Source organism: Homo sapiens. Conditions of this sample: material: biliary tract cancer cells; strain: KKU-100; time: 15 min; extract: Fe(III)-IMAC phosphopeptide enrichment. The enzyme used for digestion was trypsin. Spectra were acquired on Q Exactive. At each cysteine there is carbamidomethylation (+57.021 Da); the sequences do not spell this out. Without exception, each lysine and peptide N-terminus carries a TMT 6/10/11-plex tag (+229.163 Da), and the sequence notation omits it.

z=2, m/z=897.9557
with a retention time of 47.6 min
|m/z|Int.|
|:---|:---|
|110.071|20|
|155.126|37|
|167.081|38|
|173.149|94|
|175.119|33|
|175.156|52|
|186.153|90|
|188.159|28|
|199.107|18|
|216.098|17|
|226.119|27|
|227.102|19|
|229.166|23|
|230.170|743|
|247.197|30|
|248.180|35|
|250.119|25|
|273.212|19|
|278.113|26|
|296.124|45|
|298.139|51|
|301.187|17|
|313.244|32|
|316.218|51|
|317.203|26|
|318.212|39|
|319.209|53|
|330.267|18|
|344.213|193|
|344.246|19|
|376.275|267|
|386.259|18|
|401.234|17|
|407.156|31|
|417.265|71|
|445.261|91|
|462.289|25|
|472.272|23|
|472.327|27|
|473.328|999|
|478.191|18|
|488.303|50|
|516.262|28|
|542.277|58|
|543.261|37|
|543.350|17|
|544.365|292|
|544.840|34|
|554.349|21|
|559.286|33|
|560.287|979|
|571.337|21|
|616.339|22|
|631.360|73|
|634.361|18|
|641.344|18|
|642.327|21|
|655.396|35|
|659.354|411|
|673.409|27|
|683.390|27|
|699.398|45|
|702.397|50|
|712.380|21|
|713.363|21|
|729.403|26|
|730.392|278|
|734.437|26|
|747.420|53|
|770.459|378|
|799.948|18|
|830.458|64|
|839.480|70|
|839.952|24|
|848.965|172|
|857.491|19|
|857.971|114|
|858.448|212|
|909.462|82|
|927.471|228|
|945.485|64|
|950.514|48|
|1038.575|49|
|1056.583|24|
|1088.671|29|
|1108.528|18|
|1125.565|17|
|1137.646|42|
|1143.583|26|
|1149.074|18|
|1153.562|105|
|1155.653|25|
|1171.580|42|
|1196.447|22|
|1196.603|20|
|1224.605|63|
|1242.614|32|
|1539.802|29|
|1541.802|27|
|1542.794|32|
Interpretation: NTDVAQS(+79.97)PEAPK
Certainty: confident, 99%
Lower-ranked matches: n/a
Modifications: phosphorylation on S7
Precursor error: +0.1 ppm
Matched intensity: 74%
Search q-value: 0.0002
Protein: Ribosome-binding protein 1 (RRBP1, Q9P2E9)
Organism: Homo sapiens
Precursor neutral mass: 1793.897 Da
Order not shown by the fragments: none
Ions assigned: 199.107 (internal PE-CO), 227.102 (internal PE), 230.170 (intact tag), 298.139 (internal PEA), 316.218 (a1+), 344.213 (b1+), 376.275 (y1+), 417.265 (a2+), 445.261 (b2+), 473.328 (y2+), 542.277 (b3-H2O+), 543.261 (b3-NH3+), 544.365 (y3+), 560.287 (b3+), 631.360 (a4+), 641.344 (b4-H2O+), 642.327 (b4-NH3+), 655.396 (y4-H2O+), 659.354 (b4+), 673.409 (y4+), 702.397 (a5+), 712.380 (b5-H2O+), 713.363 (b5-NH3+), 730.392 (b5+), 770.459 (y5+), 830.458 (a6+), 839.480 (y6-H3PO4+), 848.965 (precursor-H3PO4++), 858.448 (b6+), 927.471 (b7-H3PO4+), 1038.575 (y8-H3PO4+), 1137.646 (y9-H3PO4+), 1153.562 (b9-H3PO4+), 1224.605 (b10-H3PO4+)